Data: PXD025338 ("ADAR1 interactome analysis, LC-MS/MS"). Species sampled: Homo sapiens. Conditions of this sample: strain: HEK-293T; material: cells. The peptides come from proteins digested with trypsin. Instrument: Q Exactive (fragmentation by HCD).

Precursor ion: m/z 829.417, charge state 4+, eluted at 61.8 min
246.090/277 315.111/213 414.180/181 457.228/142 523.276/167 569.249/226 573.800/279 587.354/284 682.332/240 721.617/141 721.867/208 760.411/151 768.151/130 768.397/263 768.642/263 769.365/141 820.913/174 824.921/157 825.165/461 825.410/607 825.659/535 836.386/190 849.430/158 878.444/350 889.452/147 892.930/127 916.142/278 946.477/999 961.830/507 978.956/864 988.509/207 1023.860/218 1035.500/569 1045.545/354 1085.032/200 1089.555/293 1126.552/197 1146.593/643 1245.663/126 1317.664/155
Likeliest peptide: NMSVHLSPC[Carbamidomethyl]FRDVQIGDIVTVGEC[Carbamidomethyl]RPLSK (0.99)
Modified residues: carbamidomethylation on C9 and carbamidomethylation on C24
Theoretical neutral mass: 3313.6370 Da
Share of listed intensity explained: 81%
Cleavages seen: 14 of 28
From protein: Small ribosomal subunit protein uS17 (RPS11, P62280)
Protein positions: 108-136
Marked peaks:
246.090/277[b2] 315.111/213[b3-H2O] 414.180/181[b4-H2O] 457.228/142[n/a] 523.276/167[y9^2+] 569.249/226[b5] 573.800/279[y10^2+] 587.354/284[n/a] 682.332/240[b6] 721.617/141[n/a] 721.867/208[n/a] 760.411/151[y6] 768.151/130[n/a] 768.397/263[n/a] 768.642/263[n/a] 769.365/141[b7] 820.913/174[n/a] 824.921/157[parent-H2O^4+] 825.165/461[parent-NH3^4+] 825.410/607[parent-NH3^4+ M+1] 825.659/535[parent-NH3^4+ M+2] 836.386/190[b14^2+] 849.430/158[y22^3+] 878.444/350[y23^3+] 889.452/147[y7] 892.930/127[b15^2+] 916.142/278[y24^3+] 946.477/999[y8] 961.830/507[y25^3+] 978.956/864[b17^2+] 988.509/207[n/a] 1023.860/218[y27^3+] 1035.500/569[b18^2+] 1045.545/354[y9] 1085.032/200[b19^2+] 1089.555/293[n/a] 1126.552/197[b20-H2O^2+] 1146.593/643[y10] 1245.663/126[y11] 1317.664/155[n/a]